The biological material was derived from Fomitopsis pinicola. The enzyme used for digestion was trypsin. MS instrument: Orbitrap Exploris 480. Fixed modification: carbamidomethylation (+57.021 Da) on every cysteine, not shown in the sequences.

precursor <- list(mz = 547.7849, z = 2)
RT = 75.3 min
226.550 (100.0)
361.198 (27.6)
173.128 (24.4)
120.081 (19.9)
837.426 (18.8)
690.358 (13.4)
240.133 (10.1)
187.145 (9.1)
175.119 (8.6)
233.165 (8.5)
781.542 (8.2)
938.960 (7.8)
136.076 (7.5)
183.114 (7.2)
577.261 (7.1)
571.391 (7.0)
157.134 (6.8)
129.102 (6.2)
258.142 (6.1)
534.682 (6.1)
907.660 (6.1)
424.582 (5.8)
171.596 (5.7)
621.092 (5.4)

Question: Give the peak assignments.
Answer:
175.119 y1
361.198 y2
690.358 y5
837.426 y6
258.142 b3
240.133 b3-18
120.081 immonium F

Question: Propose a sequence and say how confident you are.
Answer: GSIFLTDWR
Chance of being right: 99%

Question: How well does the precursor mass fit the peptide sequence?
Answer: m/z (calc) = 547.7851; error = -0.4 ppm.